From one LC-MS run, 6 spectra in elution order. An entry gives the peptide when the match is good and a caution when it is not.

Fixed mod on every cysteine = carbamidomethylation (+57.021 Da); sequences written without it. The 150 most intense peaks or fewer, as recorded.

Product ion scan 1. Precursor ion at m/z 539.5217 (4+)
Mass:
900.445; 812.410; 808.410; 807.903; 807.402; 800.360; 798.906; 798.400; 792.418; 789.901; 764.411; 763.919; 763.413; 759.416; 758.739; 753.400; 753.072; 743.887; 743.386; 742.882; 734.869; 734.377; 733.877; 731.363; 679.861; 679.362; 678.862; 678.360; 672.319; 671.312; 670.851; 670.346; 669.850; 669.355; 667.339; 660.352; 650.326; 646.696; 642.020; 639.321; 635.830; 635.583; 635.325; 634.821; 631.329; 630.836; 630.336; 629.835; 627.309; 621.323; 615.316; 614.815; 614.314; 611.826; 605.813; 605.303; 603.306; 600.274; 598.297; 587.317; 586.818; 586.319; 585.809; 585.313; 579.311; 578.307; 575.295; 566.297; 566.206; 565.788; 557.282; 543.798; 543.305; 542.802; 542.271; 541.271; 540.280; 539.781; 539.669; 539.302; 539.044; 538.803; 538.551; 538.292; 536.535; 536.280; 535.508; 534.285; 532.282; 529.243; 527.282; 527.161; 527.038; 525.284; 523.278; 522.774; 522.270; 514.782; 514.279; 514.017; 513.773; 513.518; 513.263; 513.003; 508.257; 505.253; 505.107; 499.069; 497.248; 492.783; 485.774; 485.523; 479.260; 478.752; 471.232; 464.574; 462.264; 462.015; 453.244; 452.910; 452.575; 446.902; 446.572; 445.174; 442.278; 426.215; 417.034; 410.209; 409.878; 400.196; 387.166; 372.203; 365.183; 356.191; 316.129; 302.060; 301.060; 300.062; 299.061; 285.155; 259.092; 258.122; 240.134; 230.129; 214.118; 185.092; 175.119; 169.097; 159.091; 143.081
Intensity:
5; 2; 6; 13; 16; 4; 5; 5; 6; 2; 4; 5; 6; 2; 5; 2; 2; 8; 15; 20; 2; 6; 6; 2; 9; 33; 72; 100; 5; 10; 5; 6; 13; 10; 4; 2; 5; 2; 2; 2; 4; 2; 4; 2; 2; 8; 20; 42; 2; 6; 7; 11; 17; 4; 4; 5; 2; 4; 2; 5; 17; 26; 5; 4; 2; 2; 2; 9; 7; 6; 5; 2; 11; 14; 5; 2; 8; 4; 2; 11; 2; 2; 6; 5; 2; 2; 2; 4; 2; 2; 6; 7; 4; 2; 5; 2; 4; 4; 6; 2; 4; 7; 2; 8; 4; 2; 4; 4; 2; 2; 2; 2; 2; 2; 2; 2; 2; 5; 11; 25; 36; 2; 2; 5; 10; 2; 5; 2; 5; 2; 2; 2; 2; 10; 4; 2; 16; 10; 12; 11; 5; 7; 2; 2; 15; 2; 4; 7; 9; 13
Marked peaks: 143.08 is b2 | 159.09 is W immonium | 185.09 is internal PS | 214.12 is b3 | 230.13 is internal AW-28 | 258.12 is internal AW | 259.09 is internal EE | 285.16 is b4 | 316.13 is internal WE | 356.19 is b5 | 387.17 is internal AWE | 400.20 is internal AAAW | 445.17 is internal WEE | 452.58 is y14(3+) | 452.91 is y14(3+) isotope | 453.24 is y14(3+) 2nd isotope | 514.28 is a6 | 534.29 is y11-17(2+) | 542.27 is b6 | 542.80 is y11(2+) | 543.31 is y11(2+) isotope | 586.32 is y12(2+) | 586.82 is y12(2+) isotope | 587.32 is y12(2+) 2nd isotope | 621.32 is y13-17(2+) | 629.84 is y13(2+) | 630.34 is y13(2+) isotope | 630.84 is y13(2+) 2nd isotope | 669.36 is y14-18(2+) | 669.85 is y14-17(2+) | 670.35 is y14-17(2+) isotope | 670.85 is y14-17(2+) 2nd isotope | 671.31 is b7 | 672.32 is b7 isotope | 678.36 is y14(2+) | 678.86 is y14(2+) isotope | 679.36 is y14(2+) 2nd isotope | 679.86 is y14(2+) 3rd isotope | 733.88 is y15-18(2+) | 734.38 is y15-18(2+) isotope | 742.88 is y15(2+) | 743.39 is y15(2+) isotope | 743.89 is y15(2+) 2nd isotope | 798.40 is y16-18(2+) | 798.91 is y16-18(2+) isotope | 800.36 is b8 | 807.40 is y16(2+) | 807.90 is y16(2+) isotope | 808.41 is y16(2+) 2nd isotope | 900.45 is y17(2+)
Interpretation: AAAAAWEEPSSGNGTARAGPRK
Certainty: 0.90
PTMs: none | Chemical formula: C90H143N31O31 | Source protein: Protein RCC2 (RCC2, Q9P258) | Position in protein: 6-27 | Order not shown by the fragments: G12-K22

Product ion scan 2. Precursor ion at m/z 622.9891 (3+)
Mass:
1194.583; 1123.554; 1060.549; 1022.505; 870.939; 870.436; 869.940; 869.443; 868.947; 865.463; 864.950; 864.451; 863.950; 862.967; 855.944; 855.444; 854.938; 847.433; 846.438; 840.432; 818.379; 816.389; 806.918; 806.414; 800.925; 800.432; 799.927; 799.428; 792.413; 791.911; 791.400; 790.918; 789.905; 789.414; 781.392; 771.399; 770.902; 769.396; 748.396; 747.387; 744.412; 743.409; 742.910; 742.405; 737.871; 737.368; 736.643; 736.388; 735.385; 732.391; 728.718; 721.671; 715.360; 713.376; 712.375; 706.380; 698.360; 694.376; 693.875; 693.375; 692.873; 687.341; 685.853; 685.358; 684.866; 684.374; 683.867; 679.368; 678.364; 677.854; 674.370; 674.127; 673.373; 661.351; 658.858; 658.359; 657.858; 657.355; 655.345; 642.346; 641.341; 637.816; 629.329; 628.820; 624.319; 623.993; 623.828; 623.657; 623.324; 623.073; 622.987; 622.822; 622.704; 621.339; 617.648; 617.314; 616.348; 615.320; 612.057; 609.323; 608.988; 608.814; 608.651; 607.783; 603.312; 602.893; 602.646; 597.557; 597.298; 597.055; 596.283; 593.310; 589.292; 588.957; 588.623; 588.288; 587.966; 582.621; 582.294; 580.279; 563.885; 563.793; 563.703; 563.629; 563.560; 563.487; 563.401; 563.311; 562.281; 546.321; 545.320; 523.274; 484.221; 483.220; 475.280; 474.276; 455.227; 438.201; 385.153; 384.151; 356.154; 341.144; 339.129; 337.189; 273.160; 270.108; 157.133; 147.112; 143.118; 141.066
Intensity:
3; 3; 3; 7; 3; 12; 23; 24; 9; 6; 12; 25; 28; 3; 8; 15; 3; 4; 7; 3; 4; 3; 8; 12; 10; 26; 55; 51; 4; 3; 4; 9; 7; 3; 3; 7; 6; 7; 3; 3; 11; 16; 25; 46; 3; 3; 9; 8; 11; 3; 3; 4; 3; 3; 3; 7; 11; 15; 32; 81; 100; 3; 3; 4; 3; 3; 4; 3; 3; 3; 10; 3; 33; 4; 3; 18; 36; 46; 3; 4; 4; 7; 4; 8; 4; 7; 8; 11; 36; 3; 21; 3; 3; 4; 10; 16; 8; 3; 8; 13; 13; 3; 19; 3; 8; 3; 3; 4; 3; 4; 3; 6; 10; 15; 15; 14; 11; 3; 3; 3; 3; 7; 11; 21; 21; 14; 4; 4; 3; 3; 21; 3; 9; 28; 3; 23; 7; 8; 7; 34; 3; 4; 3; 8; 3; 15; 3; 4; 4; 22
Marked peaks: 141.07 is b1 | 147.11 is y1 | 270.11 is b2 | 273.16 is y6(2+) | 337.19 is y8(2+) | 356.15 is a3 | 384.15 is b3 | 385.15 is b3 isotope | 455.23 is a4 | 474.28 is y5 | 475.28 is y5 isotope | 483.22 is b4 | 484.22 is b4 isotope | 545.32 is y6 | 546.32 is y6 isotope | 562.28 is b11(2+) | 616.35 is y7 | 617.31 is prec-17(3+) | 617.65 is prec-17(3+) isotope | 622.99 is prec(3+) | 623.32 is prec(3+) isotope | 623.66 is prec(3+) 2nd isotope | 623.99 is prec(3+) 3rd isotope | 657.36 is y15(2+) | 657.86 is y15(2+) isotope | 658.36 is y15(2+) 2nd isotope | 658.86 is y15(2+) 3rd isotope | 673.37 is y8 | 674.37 is y8 isotope | 683.87 is y16-18(2+) | 684.37 is y16-18(2+) isotope | 692.87 is y16(2+) | 693.38 is y16(2+) isotope | 693.88 is y16(2+) 2nd isotope | 694.38 is y16(2+) 3rd isotope | 742.41 is y17(2+) | 742.91 is y17(2+) isotope | 743.41 is y17(2+) 2nd isotope | 790.92 is y18-17(2+) | 799.43 is y18(2+) | 799.93 is y18(2+) isotope | 800.43 is y18(2+) 2nd isotope | 854.94 is y19-18(2+) | 855.44 is y19-17(2+) | 855.94 is y19-17(2+) isotope | 863.95 is y19(2+) | 864.45 is y19(2+) isotope | 864.95 is y19(2+) 2nd isotope | 1022.51 is b10 | 1060.55 is y13 | 1123.55 is b11 | 1194.58 is b12
Interpretation: [+43.0058]-PENVAPRSGATAGAAGGRGK
Certainty: 0.99
PTMs: carbamylation on the N-terminus | Chemical formula: C75H127N29O27 | Source protein: T-complex protein 1 subunit delta (CCT4, P50991) | Position in protein: 2-21 | Order not shown by the fragments: P6-R7, S8-A10, G16-G19

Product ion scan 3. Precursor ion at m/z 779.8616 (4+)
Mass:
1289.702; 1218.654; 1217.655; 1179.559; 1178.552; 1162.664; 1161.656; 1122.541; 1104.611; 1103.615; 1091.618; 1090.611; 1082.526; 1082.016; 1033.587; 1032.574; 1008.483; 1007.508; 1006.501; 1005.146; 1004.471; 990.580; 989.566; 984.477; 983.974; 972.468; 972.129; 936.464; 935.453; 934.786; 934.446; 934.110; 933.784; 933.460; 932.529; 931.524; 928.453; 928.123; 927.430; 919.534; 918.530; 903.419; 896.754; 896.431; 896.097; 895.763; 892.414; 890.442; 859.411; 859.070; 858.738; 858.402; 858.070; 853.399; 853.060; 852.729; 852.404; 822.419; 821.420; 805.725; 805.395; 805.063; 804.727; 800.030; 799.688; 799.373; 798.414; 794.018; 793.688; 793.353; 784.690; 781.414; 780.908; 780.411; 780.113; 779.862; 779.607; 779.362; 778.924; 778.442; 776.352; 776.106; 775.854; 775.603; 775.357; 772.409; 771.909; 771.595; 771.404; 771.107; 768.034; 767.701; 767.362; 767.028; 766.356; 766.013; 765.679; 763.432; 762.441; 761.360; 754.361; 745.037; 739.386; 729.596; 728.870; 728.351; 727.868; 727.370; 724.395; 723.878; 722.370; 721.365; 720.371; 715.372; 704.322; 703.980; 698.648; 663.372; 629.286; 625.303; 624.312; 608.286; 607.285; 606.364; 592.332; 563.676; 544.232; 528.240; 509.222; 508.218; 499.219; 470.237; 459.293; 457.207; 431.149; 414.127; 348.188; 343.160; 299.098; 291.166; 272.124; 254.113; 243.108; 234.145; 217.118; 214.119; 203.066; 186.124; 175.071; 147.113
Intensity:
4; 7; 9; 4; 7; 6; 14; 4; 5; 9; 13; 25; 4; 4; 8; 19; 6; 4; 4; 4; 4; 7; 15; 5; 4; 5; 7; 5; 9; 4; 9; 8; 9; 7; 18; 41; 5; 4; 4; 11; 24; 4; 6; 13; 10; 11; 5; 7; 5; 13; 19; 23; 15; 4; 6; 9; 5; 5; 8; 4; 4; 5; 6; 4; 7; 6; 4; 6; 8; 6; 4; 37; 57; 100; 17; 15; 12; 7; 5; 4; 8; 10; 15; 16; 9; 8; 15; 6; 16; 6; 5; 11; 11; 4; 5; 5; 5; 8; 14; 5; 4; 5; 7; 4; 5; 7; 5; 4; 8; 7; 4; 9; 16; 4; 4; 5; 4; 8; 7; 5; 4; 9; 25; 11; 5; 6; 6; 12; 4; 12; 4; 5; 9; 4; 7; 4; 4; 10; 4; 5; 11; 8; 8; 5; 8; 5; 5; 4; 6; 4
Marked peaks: 147.11 is y1 | 175.07 is a2 | 203.07 is b2 | 217.12 is y2-17 | 234.15 is y2 | 299.10 is b3-18 | 348.19 is y3 | 414.13 is b4-17 | 431.15 is b4 | 508.22 is y4 | 509.22 is y4 isotope | 544.23 is b5 | 607.29 is y5 | 608.29 is y5 isotope | 703.98 is b18(3+) | 720.37 is y6 | 765.68 is b20(3+) | 766.01 is b20(3+) isotope | 767.03 is y20(3+) | 767.36 is y20(3+) isotope | 767.70 is y20(3+) 2nd isotope | 768.03 is y20(3+) 3rd isotope | 775.36 is prec-17(4+) | 775.60 is prec-17(4+) isotope | 775.85 is prec-17(4+) 2nd isotope | 776.11 is prec-17(4+) 3rd isotope | 779.61 is prec(4+) | 779.86 is prec(4+) isotope | 780.11 is prec(4+) 2nd isotope | 804.73 is y21(3+) | 805.06 is y21(3+) isotope | 805.40 is y21(3+) 2nd isotope | 805.73 is y21(3+) 3rd isotope | 821.42 is y7 | 822.42 is y7 isotope | 858.07 is y22(3+) | 858.40 is y22(3+) isotope | 858.74 is y22(3+) 2nd isotope | 859.07 is y22(3+) 3rd isotope | 895.76 is y23(3+) | 896.10 is y23(3+) isotope | 896.43 is y23(3+) 2nd isotope | 1006.50 is y9 | 1007.51 is y9 isotope | 1178.55 is y11 | 1179.56 is y11 isotope
Interpretation: DSNNLCLHFNPRFNAHGDANTIVCNSK with an M+1 precursor
Certainty: 0.60
Close rivals: DSNNLCLHFNPRFN[+0.9840]AHGDANTIVCNSK 0.20; DSNNLCLHFN[+0.9840]PRFNAHGDANTIVCNSK 0.05
Source protein: Galectin-1 (LGALS1, P09382) | Position in protein: 38-64

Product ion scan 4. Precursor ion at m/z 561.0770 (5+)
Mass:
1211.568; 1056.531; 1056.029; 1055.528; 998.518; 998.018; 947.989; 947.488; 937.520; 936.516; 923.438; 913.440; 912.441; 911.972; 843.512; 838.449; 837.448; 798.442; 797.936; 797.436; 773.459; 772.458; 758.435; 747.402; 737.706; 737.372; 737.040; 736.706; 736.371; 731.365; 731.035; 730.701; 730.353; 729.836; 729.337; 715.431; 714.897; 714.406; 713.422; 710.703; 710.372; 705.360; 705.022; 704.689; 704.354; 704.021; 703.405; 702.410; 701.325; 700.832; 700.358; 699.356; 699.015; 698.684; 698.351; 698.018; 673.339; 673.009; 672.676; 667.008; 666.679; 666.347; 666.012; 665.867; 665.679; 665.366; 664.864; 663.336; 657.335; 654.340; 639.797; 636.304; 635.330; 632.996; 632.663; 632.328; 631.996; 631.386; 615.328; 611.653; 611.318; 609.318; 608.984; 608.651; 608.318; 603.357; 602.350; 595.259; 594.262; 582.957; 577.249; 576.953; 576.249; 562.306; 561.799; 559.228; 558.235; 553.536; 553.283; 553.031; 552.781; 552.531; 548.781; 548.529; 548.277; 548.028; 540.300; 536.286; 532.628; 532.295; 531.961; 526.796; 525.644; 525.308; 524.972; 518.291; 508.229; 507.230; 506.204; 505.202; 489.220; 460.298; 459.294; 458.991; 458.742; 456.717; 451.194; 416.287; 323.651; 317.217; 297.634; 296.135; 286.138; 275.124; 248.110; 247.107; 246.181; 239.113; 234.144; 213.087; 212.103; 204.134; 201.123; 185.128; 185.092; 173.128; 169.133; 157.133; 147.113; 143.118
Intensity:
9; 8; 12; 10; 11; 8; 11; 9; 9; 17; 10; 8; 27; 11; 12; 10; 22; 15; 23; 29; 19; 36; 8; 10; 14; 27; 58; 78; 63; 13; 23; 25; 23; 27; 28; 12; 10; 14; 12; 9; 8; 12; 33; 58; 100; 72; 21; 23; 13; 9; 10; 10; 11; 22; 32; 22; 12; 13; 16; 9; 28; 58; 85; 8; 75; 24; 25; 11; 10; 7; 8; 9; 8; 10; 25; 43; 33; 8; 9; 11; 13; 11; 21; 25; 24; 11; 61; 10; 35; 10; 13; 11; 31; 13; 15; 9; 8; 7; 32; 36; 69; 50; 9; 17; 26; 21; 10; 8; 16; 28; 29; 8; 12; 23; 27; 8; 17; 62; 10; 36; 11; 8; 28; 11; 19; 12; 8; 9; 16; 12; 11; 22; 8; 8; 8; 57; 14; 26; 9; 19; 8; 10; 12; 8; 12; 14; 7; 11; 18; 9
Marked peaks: 147.11 is y1 | 234.14 is y2 | 239.11 is b2 | 296.14 is b3 | 297.63 is b6(2+) | 451.19 is y4 | 489.22 is b5-18 | 507.23 is b5 | 508.23 is b5 isotope | 531.96 is y14(3+) | 532.30 is y14(3+) isotope | 532.63 is y14(3+) 2nd isotope | 576.25 is b6-18 | 577.25 is b6-18 isotope | 594.26 is b6 | 595.26 is b6 isotope | 608.32 is y16(3+) | 608.65 is y16(3+) isotope | 608.98 is y16(3+) 2nd isotope | 609.32 is y16(3+) 3rd isotope | 632.00 is y17(3+) | 632.33 is y17(3+) isotope | 632.66 is y17(3+) 2nd isotope | 633.00 is y17(3+) 3rd isotope | 665.68 is y18(3+) | 666.01 is y18(3+) isotope | 666.35 is y18(3+) 2nd isotope | 666.68 is y18(3+) 3rd isotope | 704.02 is y19(3+) | 704.35 is y19(3+) isotope | 704.69 is y19(3+) 2nd isotope | 705.02 is y19(3+) 3rd isotope | 736.37 is y20(3+) | 736.71 is y20(3+) isotope | 737.04 is y20(3+) 2nd isotope | 737.37 is y20(3+) 3rd isotope | 797.44 is y14(2+) | 797.94 is y14(2+) isotope | 798.44 is y14(2+) 2nd isotope | 911.97 is y16(2+) | 947.49 is y17(2+) | 947.99 is y17(2+) isotope | 998.02 is y18(2+) | 998.52 is y18(2+) isotope | 1055.53 is y19(2+) | 1056.03 is y19(2+) isotope | 1056.53 is y19(2+) 2nd isotope
Interpretation: HTGPNSPDTANDGFVRLRGLPFGCSK with an M+1 precursor
Certainty: 0.90
PTMs: only the fixed ones | Chemical formula: C120H186N38O38S | Order not shown by the fragments: H1-T2, P4-N5, N11-D12, G13-F22, G23-C24

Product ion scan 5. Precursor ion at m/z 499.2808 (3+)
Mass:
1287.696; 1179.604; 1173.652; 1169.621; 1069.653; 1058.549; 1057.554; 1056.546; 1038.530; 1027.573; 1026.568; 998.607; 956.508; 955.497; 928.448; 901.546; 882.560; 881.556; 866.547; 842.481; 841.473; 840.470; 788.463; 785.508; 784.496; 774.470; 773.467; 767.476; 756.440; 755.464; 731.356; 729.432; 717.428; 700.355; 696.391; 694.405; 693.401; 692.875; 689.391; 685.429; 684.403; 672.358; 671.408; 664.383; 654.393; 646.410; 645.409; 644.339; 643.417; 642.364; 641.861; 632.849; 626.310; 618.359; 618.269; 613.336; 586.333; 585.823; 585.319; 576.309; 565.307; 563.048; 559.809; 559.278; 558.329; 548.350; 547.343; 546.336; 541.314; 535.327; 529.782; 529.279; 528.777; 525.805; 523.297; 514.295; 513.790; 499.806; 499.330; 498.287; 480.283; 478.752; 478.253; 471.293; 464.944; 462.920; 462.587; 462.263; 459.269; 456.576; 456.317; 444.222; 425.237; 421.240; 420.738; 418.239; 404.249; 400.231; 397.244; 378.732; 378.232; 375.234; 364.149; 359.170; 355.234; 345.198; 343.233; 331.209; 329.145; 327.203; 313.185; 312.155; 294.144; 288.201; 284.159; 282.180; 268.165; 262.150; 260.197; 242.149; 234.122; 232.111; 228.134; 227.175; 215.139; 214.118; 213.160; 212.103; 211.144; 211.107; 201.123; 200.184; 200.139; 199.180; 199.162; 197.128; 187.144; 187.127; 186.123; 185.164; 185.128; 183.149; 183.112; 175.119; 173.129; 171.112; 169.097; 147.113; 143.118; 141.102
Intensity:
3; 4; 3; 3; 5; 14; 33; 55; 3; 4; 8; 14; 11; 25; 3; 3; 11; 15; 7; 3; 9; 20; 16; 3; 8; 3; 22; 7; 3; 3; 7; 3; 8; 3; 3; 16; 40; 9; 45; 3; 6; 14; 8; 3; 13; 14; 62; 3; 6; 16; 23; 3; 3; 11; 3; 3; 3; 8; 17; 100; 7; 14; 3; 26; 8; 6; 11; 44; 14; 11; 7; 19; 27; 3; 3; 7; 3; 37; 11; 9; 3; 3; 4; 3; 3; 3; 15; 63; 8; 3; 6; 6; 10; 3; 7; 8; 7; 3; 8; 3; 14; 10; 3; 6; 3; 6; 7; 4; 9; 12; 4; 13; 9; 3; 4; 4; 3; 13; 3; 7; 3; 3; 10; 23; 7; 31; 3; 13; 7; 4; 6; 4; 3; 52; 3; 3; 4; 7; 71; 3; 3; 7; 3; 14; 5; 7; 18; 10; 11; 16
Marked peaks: 147.11 is y1 | 186.12 is a2 | 187.13 is a2 isotope | 214.12 is b2 | 327.20 is b3 | 364.15 is internal TDF | 400.23 is internal GSVR | 420.74 is y7(2+) | 421.24 is y7(2+) isotope | 478.25 is y8(2+) | 478.75 is y8(2+) isotope | 528.78 is y9(2+) | 529.28 is y9(2+) isotope | 529.78 is y9(2+) 2nd isotope | 546.34 is y5 | 547.34 is y5 isotope | 548.35 is y5 2nd isotope | 576.31 is y10-18(2+) | 585.32 is y10(2+) | 585.82 is y10(2+) isotope | 641.86 is y11(2+) | 642.36 is y11(2+) isotope | 693.40 is y6 | 694.41 is y6 isotope | 840.47 is y7 | 841.47 is y7 isotope | 842.48 is y7 2nd isotope | 955.50 is y8 | 956.51 is y8 isotope | 1038.53 is y9-18 | 1056.55 is y9 | 1057.55 is y9 isotope | 1058.55 is y9 2nd isotope | 1169.62 is y10
Interpretation: NVLITDFFGSVRK
Certainty: 0.99
PTMs: none | Chemical formula: C69H110N18O19 | Source protein: GPI-anchor transamidase (PIGK, Q92643) | Position in protein: 297-309 | Order not shown by the fragments: N1-V2, G9-R12

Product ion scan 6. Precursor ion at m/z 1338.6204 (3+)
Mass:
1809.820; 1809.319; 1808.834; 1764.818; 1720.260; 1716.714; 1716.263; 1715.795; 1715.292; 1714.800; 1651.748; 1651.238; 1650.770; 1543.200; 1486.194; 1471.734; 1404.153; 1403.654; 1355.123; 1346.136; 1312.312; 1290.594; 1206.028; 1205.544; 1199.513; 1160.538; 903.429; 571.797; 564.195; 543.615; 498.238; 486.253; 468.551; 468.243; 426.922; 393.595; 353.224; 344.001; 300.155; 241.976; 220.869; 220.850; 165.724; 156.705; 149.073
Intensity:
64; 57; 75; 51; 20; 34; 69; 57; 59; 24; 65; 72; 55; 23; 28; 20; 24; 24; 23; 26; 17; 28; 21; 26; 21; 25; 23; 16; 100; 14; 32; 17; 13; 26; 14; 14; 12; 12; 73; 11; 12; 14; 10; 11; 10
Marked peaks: 300.16 is b3 | 468.24 is b5-18 | 486.25 is b5 | 498.24 is y4 | 903.43 is y7 | 1160.54 is y9 | 1205.54 is y19(2+) | 1290.59 is y21(2+) | 1346.14 is y22-17(2+) | 1650.77 is y27(2+) | 1715.29 is y28(2+) | 1715.80 is y28(2+) isotope | 1764.82 is y29(2+)
Interpretation: LGEVSVESENYVQAVEEFQSCLN[+0.9840]LQEQYLEAHDR
Certainty: 0.35
Close rivals: LGEVSVESENYVQAVEEFQSCLNLQ[+0.9840]EQYLEAHDR 0.30; LGEVSVESENYVQAVEEFQ[+0.9840]SCLNLQEQYLEAHDR 0.20; something else 0.15
The site of the modification is ambiguous.
Source protein: Nuclear autoantigenic sperm protein (NASP, P49321) | Position in protein: 548-581

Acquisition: Organism: Homo sapiens. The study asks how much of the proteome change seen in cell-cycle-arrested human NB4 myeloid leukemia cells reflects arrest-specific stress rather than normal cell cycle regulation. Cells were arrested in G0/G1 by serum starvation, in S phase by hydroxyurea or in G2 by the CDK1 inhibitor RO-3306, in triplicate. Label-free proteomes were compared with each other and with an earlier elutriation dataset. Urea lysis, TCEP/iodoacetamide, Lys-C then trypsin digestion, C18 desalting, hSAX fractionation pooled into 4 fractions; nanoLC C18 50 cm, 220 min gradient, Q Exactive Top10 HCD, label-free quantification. Conditions of this sample: strain: NB4; material: cells; medium: RPMI-1640; method: label-free nanoLC-MS/MS, Q Exactive, Top10 HCD. Digest: trypsin. The spectra were recorded with HCD fragmentation.